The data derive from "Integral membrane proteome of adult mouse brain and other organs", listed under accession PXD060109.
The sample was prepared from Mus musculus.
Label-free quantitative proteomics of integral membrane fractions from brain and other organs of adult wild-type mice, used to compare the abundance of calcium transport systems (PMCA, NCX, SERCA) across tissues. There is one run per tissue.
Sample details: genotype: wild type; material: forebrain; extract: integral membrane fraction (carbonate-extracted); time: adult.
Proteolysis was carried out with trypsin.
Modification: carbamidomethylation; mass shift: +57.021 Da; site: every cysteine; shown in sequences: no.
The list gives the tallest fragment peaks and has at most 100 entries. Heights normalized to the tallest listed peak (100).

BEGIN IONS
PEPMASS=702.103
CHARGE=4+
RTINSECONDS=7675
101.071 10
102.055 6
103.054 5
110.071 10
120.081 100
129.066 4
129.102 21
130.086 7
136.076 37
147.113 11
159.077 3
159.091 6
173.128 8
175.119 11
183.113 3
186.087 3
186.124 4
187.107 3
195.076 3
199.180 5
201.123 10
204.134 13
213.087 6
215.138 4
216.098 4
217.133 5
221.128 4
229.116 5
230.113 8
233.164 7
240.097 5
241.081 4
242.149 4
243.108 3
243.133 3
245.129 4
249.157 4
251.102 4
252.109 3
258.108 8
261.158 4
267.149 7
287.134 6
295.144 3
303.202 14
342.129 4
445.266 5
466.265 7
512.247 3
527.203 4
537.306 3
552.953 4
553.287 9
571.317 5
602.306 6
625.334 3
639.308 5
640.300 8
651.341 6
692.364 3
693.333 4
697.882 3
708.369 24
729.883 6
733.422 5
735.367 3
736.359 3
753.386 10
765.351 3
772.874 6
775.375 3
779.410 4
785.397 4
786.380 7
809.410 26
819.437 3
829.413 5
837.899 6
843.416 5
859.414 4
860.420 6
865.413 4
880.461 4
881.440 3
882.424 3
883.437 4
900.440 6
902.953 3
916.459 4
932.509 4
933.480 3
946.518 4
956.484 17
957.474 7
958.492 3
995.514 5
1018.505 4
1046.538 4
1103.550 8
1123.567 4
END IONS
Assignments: 147.11 -> y1 +K; 204.13 -> y2 +G; 303.20 -> y3 +V; 466.27 -> y4 +Y; 537.31 -> y5 +A; 651.34 -> y6 +N; 708.37 -> y7 +G; 809.41 -> y8 +T; 956.48 -> y9 +F; 1103.55 -> y10 +F; 1018.51 -> y17(2+); 258.11 -> b2 +QE; 129.10 -> y1-H2O; 130.09 -> y1-NH3; 186.12 -> y2-H2O; 187.11 -> y2-NH3; 240.10 -> b2-H2O; 241.08 -> b2-NH3; 342.13 -> b3-NH3; 639.31 -> b6-H2O; 640.30 -> b6-NH3; 881.44 -> b8-H2O; 882.42 -> b8-NH3; 786.38 -> b13-H2O(2+); 843.42 -> b14-NH3(2+); 916.46 -> b15-H2O(2+); 101.07 -> a1; 230.11 -> a2; 159.08 -> int. TG; 186.09 -> int. GQ; 215.14 -> int. LE-CO; 233.16 -> int. IF-CO; 242.15 -> int. QL; 243.11 -> int. GNA; 243.13 -> int. LE; 261.16 -> int. IF; 267.15 -> int. FF-CO; 287.13 -> int. TGQ; 295.14 -> int. FF; 102.06 -> imm(E); 110.07 -> imm(H); 120.08 -> imm(F); 136.08 -> imm(Y)
Interpretation: QETGQLLEHKFDYIFFTGNAYVGK
Chance of being right: 99%
Mods: none
Calculated mass: 2804.3810 Da
Backbone bonds with an ion: 12 of 23
Source protein: Aldehyde dehydrogenase family 3 member B1 (Aldh3b1, Q80VQ0)
Location: 171-194
Organism: Mus musculus
Precursor neutral mass: 2804.383 Da